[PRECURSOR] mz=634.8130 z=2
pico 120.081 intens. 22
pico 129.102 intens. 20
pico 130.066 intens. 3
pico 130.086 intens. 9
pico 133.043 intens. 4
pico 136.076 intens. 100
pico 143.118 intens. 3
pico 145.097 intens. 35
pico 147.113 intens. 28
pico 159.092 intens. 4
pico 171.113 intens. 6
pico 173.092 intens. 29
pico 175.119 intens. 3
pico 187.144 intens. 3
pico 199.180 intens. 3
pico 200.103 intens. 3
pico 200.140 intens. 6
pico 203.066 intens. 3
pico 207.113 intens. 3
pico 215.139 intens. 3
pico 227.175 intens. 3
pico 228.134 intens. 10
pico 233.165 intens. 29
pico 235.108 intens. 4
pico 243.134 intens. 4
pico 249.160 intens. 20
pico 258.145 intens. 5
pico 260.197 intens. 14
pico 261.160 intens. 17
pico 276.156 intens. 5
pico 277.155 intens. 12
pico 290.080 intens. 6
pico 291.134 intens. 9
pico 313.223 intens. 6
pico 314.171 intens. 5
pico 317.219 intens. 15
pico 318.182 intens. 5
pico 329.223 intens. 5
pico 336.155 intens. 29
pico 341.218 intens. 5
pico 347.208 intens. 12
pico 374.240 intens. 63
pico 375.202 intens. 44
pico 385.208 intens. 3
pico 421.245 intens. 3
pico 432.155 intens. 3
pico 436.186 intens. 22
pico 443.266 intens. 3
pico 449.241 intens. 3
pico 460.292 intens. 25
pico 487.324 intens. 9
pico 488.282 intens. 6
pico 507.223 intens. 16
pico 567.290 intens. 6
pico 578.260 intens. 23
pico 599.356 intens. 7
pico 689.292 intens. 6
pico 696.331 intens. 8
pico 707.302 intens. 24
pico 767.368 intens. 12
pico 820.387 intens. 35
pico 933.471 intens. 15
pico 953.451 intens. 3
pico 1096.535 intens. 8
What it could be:
1) TAYLLEAAC[Carbamidomethyl]EK - high
Error: -0.3 ppm
Intensity explained: 57%
Neutral mass: 1267.611 Da
Peak annotations:
pico 120.081 intens. 22 "?"
pico 129.102 intens. 20 "y1-H2O"
pico 130.066 intens. 3 "?"
pico 130.086 intens. 9 "y1-NH3"
pico 133.043 intens. 4 "immonium C(cam)"
pico 136.076 intens. 100 "immonium Y"
pico 143.118 intens. 3 "?"
pico 145.097 intens. 35 "a2"
pico 147.113 intens. 28 "y1"
pico 159.092 intens. 4 "?"
pico 171.113 intens. 6 "?"
pico 173.092 intens. 29 "b2"
pico 175.119 intens. 3 "?"
pico 187.144 intens. 3 "?"
pico 199.180 intens. 3 "LL-CO internal"
pico 200.103 intens. 3 "?"
pico 200.140 intens. 6 "?"
pico 203.066 intens. 3 "?"
pico 207.113 intens. 3 "AY-CO internal"
pico 215.139 intens. 3 "LE-CO internal"
pico 227.175 intens. 3 "LL internal"
pico 228.134 intens. 10 "?"
pico 233.165 intens. 29 "?"
pico 235.108 intens. 4 "AY internal"
pico 243.134 intens. 4 "LE internal"
pico 249.160 intens. 20 "YL-CO internal"
pico 258.145 intens. 5 "y2-H2O"
pico 260.197 intens. 14 "?"
pico 261.160 intens. 17 "?"
pico 276.156 intens. 5 "y2"
pico 277.155 intens. 12 "YL internal"
pico 290.080 intens. 6 "C[Carbamidomethyl]E internal"
pico 291.134 intens. 9 "?"
pico 313.223 intens. 6 "?"
pico 314.171 intens. 5 "LEA internal"
pico 317.219 intens. 15 "?"
pico 318.182 intens. 5 "?"
pico 329.223 intens. 5 "?"
pico 336.155 intens. 29 "b3"
pico 341.218 intens. 5 "?"
pico 347.208 intens. 12 "?"
pico 374.240 intens. 63 "?"
pico 375.202 intens. 44 "?"
pico 385.208 intens. 3 "LEAA internal"
pico 421.245 intens. 3 "a4"
pico 432.155 intens. 3 "EAAC[Carbamidomethyl] internal"
pico 436.186 intens. 22 "y3"
pico 443.266 intens. 3 "?"
pico 449.241 intens. 3 "b4"
pico 460.292 intens. 25 "?"
pico 487.324 intens. 9 "?"
pico 488.282 intens. 6 "?"
pico 507.223 intens. 16 "y4"
pico 567.290 intens. 6 "?"
pico 578.260 intens. 23 "y5"
pico 599.356 intens. 7 "?"
pico 689.292 intens. 6 "y6-H2O"
pico 696.331 intens. 8 "?"
pico 707.302 intens. 24 "y6"
pico 767.368 intens. 12 "?"
pico 820.387 intens. 35 "y7"
pico 933.471 intens. 15 "y8"
pico 953.451 intens. 3 "?"
pico 1096.535 intens. 8 "y9"

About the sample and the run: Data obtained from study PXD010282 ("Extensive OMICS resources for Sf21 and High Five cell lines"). The study's record names Spodoptera frugiperda and Trichoplusia ni. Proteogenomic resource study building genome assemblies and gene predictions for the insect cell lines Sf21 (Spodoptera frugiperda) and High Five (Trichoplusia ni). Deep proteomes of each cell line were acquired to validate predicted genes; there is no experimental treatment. Recorded for this sample: strain: Sf21; material: cells; extract: tryptic peptides, high pH reversed-phase prefractionated; method: MaxQuant Andromeda peak list, HCD FTMS. Protein cleavage by trypsin. The software merged each recognised isotope cluster into one peak at charge 1.